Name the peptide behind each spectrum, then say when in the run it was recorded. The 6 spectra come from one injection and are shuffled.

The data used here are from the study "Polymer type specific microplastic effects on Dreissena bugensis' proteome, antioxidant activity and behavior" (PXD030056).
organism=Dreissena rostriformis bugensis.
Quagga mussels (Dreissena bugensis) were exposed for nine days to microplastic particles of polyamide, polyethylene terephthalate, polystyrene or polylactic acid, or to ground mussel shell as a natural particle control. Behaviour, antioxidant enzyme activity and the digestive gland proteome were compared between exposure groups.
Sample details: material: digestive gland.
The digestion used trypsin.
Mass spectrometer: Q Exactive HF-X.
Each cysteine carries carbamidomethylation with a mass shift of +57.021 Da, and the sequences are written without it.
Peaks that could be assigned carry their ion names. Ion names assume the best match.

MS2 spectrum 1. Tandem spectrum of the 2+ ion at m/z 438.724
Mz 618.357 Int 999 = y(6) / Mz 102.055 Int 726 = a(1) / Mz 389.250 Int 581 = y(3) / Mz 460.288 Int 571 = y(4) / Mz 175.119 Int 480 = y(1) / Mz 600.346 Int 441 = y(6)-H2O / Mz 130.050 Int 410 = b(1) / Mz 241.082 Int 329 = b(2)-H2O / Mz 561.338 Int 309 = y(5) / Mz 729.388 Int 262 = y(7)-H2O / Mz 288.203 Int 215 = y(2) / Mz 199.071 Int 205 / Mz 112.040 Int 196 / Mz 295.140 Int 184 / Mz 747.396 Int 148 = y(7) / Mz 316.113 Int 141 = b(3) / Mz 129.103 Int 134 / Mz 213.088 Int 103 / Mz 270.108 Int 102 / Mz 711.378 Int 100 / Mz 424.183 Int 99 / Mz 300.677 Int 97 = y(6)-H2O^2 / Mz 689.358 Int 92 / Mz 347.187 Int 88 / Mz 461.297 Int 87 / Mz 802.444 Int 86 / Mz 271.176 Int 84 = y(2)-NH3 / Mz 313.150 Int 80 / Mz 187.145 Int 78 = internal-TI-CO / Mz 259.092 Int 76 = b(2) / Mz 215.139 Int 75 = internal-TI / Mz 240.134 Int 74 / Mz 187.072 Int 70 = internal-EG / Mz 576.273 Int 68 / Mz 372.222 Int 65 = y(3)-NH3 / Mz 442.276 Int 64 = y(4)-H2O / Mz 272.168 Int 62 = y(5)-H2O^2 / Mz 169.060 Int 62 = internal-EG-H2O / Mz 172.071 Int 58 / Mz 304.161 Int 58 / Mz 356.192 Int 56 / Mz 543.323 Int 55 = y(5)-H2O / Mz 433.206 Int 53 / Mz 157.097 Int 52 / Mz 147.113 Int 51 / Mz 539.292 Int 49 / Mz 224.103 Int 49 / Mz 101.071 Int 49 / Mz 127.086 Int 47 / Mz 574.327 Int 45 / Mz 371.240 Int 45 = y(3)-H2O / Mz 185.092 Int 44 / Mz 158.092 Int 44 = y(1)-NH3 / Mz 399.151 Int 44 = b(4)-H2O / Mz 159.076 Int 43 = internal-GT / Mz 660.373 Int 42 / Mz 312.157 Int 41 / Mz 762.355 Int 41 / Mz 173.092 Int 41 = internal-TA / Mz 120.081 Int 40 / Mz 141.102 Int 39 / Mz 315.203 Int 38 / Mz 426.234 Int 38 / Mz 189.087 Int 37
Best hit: (ac)-SEGTATIR
Certainty: high
Alternatives: none in contention
Retention time: 48.2 min

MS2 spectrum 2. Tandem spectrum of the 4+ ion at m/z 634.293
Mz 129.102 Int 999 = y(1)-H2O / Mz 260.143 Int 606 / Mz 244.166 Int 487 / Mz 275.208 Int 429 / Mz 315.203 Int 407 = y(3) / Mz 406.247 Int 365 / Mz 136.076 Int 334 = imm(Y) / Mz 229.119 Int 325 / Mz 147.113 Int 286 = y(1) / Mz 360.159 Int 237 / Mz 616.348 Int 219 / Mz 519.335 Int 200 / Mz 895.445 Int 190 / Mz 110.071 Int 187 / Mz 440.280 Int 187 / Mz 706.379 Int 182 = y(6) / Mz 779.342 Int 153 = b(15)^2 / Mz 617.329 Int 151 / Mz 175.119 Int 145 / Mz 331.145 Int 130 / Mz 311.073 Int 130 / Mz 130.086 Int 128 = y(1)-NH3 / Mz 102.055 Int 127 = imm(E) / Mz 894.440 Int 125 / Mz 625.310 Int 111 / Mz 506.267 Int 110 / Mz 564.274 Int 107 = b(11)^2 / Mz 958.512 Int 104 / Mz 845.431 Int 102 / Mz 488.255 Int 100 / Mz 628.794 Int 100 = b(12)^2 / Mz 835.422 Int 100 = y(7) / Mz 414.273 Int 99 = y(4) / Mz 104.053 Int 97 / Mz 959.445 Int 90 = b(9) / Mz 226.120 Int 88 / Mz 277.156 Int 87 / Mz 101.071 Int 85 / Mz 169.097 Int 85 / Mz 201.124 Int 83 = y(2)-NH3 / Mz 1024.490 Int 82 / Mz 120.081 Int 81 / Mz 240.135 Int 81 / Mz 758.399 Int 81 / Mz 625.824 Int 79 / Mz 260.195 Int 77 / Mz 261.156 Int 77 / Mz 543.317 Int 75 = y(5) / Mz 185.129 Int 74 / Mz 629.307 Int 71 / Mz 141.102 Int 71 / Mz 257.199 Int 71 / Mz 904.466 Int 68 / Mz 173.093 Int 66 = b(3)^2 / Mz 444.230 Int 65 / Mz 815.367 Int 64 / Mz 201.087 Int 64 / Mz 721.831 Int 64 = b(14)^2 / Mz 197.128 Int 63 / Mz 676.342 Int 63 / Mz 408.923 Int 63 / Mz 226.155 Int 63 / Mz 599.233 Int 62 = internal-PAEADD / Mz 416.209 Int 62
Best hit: KTDKNAGDEPAEADDAAEYEVPAK
Certainty: high
Alternatives: none in contention
Retention time: 54.5 min

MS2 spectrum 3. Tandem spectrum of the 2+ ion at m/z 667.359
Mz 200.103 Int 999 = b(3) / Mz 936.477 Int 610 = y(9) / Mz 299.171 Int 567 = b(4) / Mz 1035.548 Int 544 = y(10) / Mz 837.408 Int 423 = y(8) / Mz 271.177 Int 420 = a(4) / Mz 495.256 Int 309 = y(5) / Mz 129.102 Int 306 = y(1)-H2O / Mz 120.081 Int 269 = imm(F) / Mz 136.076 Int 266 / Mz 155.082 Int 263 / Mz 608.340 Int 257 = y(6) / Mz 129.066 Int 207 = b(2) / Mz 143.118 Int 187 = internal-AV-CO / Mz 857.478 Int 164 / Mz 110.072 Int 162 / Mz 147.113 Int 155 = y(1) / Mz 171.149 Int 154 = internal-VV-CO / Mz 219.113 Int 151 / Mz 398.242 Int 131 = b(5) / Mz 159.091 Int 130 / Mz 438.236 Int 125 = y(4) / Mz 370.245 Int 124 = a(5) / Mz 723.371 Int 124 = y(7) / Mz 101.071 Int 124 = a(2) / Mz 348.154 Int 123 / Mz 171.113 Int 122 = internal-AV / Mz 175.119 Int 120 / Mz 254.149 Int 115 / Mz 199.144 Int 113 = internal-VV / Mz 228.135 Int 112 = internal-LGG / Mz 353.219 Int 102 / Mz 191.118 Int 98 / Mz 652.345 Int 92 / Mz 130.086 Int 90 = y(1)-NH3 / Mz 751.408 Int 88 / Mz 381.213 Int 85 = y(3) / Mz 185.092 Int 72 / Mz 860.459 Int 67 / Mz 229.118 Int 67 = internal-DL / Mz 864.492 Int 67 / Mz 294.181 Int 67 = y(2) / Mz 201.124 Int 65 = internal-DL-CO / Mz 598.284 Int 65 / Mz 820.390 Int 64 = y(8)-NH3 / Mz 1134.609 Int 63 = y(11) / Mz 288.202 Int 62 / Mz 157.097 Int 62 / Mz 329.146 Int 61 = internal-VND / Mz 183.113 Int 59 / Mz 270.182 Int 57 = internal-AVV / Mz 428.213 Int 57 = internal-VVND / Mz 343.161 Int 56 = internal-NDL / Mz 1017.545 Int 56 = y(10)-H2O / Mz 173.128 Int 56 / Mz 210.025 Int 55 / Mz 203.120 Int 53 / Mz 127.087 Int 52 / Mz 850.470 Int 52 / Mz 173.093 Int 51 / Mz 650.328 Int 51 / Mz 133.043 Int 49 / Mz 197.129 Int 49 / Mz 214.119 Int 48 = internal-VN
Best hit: GAAVVVNDLGGSFK
Certainty: high
Alternatives: none in contention
Retention time: 87.8 min

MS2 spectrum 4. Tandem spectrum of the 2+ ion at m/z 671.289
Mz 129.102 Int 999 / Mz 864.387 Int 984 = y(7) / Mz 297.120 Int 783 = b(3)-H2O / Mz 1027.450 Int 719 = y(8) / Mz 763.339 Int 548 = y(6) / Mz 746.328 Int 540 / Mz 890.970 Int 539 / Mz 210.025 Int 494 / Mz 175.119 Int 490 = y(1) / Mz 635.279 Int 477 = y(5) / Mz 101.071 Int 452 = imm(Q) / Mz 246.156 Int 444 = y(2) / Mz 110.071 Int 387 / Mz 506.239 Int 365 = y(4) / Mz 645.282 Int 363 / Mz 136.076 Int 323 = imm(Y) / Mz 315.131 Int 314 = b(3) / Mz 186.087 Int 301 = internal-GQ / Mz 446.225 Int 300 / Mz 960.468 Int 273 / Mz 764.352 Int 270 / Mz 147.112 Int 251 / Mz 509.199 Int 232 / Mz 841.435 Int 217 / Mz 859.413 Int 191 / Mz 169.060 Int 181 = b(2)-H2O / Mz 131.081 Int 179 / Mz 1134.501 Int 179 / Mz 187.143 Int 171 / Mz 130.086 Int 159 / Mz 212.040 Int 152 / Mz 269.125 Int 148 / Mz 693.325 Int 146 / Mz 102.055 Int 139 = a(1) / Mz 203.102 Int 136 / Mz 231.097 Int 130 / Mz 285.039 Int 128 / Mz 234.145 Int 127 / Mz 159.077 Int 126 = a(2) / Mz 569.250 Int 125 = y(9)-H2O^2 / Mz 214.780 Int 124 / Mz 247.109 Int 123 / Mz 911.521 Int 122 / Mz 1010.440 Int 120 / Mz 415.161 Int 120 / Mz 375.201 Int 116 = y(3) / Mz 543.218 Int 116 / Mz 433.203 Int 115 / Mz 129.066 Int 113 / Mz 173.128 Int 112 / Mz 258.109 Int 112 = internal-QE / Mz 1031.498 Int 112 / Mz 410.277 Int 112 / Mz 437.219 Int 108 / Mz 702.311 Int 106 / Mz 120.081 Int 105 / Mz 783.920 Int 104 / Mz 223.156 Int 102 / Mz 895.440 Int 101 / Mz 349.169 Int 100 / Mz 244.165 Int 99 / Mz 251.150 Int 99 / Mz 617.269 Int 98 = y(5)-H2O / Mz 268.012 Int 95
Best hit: EGQYTQEMEAR
Certainty: high
Alternatives: none in contention
Retention time: 49.1 min

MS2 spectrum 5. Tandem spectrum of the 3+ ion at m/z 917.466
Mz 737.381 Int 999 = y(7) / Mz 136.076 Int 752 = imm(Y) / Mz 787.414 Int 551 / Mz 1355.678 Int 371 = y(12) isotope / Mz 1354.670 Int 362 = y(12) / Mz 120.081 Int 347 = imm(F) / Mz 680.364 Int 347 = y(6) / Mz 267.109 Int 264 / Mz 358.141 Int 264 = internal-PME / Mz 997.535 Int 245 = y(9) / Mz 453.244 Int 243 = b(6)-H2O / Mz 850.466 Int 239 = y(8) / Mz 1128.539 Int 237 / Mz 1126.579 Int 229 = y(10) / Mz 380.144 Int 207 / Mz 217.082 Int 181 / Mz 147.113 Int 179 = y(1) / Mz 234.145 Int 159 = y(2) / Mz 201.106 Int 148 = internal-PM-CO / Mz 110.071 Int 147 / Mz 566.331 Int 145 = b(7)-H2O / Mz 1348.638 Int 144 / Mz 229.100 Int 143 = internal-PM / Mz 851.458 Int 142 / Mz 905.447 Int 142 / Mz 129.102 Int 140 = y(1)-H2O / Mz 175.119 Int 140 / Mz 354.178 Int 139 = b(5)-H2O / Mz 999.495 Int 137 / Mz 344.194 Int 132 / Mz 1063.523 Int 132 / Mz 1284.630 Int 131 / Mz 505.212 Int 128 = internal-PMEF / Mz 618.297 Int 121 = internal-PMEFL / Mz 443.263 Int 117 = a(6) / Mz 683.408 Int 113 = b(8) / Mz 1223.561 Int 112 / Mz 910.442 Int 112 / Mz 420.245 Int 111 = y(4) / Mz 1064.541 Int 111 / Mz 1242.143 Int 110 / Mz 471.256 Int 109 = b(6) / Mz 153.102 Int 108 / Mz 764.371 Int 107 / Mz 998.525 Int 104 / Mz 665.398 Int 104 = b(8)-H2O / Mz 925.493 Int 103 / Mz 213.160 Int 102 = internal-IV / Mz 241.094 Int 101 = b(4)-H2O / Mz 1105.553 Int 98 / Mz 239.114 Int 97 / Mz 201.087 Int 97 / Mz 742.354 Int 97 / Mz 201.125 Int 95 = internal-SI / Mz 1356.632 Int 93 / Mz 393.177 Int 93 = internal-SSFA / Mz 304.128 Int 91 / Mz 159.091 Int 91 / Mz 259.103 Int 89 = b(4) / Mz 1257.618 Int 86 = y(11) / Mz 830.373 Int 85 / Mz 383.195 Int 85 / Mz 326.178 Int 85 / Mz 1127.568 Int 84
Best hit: GGGSIVLVSSFAGYTPMEFLGPYSVSK
Certainty: high
Alternatives: none in contention
Retention time: 177.4 min

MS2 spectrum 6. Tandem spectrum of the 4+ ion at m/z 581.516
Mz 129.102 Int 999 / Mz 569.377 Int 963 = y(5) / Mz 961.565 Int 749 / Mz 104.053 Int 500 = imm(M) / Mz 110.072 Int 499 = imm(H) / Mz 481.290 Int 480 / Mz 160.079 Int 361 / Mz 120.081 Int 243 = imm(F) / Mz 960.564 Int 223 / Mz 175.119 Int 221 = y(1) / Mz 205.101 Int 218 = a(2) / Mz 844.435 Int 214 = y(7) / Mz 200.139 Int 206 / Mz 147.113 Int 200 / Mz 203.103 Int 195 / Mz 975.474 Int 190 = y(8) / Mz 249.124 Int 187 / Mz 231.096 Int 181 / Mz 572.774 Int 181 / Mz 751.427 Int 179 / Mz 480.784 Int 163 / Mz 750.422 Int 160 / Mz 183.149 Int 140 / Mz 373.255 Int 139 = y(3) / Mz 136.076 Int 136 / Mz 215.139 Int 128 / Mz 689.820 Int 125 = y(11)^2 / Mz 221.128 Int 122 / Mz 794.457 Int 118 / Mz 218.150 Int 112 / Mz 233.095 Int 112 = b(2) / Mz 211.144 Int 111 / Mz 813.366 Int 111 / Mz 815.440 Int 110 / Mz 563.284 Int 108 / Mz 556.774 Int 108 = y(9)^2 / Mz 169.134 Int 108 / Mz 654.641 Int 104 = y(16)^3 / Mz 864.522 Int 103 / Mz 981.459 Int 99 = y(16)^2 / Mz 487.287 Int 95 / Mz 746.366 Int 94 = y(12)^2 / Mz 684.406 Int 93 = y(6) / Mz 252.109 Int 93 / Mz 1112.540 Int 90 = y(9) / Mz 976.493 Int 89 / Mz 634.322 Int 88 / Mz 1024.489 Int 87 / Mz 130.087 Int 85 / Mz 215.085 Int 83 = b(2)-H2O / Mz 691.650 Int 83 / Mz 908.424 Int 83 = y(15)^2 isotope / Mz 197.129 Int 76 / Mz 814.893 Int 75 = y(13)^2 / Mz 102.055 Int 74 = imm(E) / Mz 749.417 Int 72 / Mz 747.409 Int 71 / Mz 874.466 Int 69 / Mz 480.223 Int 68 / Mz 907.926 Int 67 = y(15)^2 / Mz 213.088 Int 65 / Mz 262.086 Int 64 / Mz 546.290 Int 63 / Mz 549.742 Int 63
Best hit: MTEFADHLHEHMCDPVVVR
Certainty: high
Alternatives: none in contention
Retention time: 74.9 min